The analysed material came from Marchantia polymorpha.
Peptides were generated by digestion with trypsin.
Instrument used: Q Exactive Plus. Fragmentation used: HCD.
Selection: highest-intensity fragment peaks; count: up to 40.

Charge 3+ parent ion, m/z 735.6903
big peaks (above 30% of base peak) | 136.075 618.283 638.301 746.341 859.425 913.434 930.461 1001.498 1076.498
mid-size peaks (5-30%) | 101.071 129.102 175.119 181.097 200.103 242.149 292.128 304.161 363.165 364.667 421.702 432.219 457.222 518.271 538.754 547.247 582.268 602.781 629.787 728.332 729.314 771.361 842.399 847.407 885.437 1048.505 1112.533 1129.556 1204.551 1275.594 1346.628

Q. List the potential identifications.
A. LREEQDAAYQAALQADQER
Reliability: 99%

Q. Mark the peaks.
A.
Imm-Q	101.071
Imm-Y	136.075
y1	175.119
internal QA	200.103
internal LQ	242.149
internal YQ	292.128
y2	304.161
internal AYQ	363.165
y6-H2O^2	364.667
b7^2	421.702
y3	432.219
b8^2	457.222
b9^2	538.754
y4	547.247
b10^2	602.781
y5	618.283
b11-NH3^2	629.787
b11^2	638.301
y6-H2O	728.332
y6-NH3	729.314
y6	746.341
b6	771.361
b7	842.399
y7	859.425
a8	885.437
b8	913.434
y8	930.461
y9	1001.498
a9	1048.505
b9	1076.498
y10-NH3	1112.533
y10	1129.556
b10	1204.551
b11	1275.594
b12	1346.628

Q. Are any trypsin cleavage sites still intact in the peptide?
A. Yes; the enzyme missed 1, after R2.